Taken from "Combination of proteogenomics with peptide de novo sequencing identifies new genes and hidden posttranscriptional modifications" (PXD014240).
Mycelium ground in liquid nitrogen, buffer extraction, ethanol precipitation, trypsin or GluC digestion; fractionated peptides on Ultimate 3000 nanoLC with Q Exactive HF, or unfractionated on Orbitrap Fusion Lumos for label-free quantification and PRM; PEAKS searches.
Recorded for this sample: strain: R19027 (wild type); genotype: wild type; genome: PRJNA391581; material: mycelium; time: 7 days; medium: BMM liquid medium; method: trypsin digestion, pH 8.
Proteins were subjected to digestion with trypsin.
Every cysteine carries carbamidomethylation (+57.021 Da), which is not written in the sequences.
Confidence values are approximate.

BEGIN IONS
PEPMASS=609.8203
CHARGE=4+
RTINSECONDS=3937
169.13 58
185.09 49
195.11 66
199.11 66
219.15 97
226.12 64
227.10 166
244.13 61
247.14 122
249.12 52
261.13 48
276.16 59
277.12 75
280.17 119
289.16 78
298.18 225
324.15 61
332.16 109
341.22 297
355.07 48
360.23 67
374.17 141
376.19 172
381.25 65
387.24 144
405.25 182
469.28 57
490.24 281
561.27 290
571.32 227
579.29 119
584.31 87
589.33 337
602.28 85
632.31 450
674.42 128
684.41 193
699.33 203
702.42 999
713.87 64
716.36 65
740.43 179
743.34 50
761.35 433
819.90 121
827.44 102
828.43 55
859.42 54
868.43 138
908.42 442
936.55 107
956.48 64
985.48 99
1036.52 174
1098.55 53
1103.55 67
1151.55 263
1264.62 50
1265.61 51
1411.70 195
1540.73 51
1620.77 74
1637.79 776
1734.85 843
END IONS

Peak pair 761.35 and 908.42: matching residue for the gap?
The separation is 147.07, consistent with phenylalanine (F) at residue mass 147.07.

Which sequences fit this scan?
1. KYIPSIPPEFLDKFEAANSGGR, near certain

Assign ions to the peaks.
185.09 is int(PS) | 195.11 is int(PP) | 199.11 is int(PE-28) | 227.10 is int(PE) | 244.13 is int(DK) | 249.12 is int(EF-28) | 277.12 is int(EF) | 280.17 is int(IPS-18) | 289.16 is y3 | 298.18 is int(IPS) | 324.15 is int(PPE) | 374.17 is int(PEF) | 376.19 is y4 | 387.24 is b3-18 | 405.25 is b3 | 490.24 is y5 | 561.27 is y6 | 571.32 is b5-18 | 584.31 is int(PPEFL) | 589.33 is b5 | 602.28 is int(PEFLD) | 632.31 is y7 | 674.42 is a6 | 684.41 is b6-18 | 699.33 is int(PPEFLD) | 702.42 is b6 | 743.34 is y8-18 | 761.35 is y8 | 859.42 is y16-17^2 | 908.42 is y9 | 1036.52 is y10 | 1151.55 is y11 | 1264.62 is y12 | 1411.70 is y13 | 1540.73 is y14 | 1620.77 is y15-17 | 1637.79 is y15 | 1734.85 is y16
Further peaks fit a co-eluting peptide: FVIISTTEPVGATAVPPK (3+), giving 247.14 is b2 | 341.22 is y3 | 360.23 is b3 | 740.43 is y8 | 936.55 is y10